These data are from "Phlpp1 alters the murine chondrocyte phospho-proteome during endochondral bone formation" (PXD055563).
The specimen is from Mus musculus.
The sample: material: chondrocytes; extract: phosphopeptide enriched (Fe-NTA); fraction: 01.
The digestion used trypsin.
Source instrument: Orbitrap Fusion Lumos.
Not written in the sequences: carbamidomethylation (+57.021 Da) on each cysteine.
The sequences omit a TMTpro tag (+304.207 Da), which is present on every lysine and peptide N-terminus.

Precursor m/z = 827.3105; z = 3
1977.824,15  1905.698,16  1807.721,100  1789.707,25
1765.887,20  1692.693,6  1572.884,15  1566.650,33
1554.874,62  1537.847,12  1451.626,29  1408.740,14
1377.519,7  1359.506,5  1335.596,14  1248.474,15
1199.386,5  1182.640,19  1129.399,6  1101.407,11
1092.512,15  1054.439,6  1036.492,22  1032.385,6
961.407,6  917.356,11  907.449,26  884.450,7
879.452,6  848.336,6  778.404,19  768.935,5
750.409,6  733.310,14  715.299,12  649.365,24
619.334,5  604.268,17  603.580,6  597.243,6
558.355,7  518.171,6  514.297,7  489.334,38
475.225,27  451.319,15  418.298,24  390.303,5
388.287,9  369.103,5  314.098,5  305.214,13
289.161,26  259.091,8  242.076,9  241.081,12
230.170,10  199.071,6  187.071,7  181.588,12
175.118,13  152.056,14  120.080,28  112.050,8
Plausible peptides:
1. IACEEEFS[Phospho]DS[Phospho]DEEGEGGR 0.99
Mass error: +0.0 ppm
Matched intensity: 36%
Cleavages seen: 12 of 17
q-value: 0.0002
Source protein: Histone deacetylase 1 (Hdac1, O09106)
Organism: Mus musculus
Measured neutral mass: 2478.910 Da
Order not shown by the fragments: F7-S10, G14-E15
Fragment matches:
1977.824,15[unassigned]  1905.698,16[unassigned]  1807.721,100[unassigned]  1789.707,25[unassigned]
1765.887,20[unassigned]  1692.693,6[unassigned]  1572.884,15[unassigned]  1566.650,33[unassigned]
1554.874,62[unassigned]  1537.847,12[unassigned]  1451.626,29[unassigned]  1408.740,14[unassigned]
1377.519,7[unassigned]  1359.506,5[unassigned]  1335.596,14[unassigned]  1248.474,15[unassigned]
1199.386,5[y11-H3PO4]  1182.640,19[unassigned]  1129.399,6[unassigned]  1101.407,11[unassigned]
1092.512,15[unassigned]  1054.439,6[unassigned]  1036.492,22[b6]  1032.385,6[y10-H3PO4]
961.407,6[unassigned]  917.356,11[y9-H3PO4]  907.449,26[b5]  884.450,7[unassigned]
879.452,6[a5]  848.336,6[y8]  778.404,19[b4]  768.935,5[unassigned]
750.409,6[a4]  733.310,14[y7]  715.299,12[y7-H2O]  649.365,24[b3]
619.334,5[unassigned]  604.268,17[y6]  603.580,6[unassigned]  597.243,6[unassigned]
558.355,7[unassigned]  518.171,6[unassigned]  514.297,7[unassigned]  489.334,38[b2]
475.225,27[y5]  451.319,15[unassigned]  418.298,24[b1]  390.303,5[a1]
388.287,9[unassigned]  369.103,5[unassigned]  314.098,5[unassigned]  305.214,13[whole tag]
289.161,26[y3]  259.091,8[unassigned]  242.076,9[unassigned]  241.081,12[unassigned]
230.170,10[unassigned]  199.071,6[unassigned]  187.071,7[unassigned]  181.588,12[unassigned]
175.118,13[y1]  152.056,14[unassigned]  120.080,28[F immonium]  112.050,8[unassigned]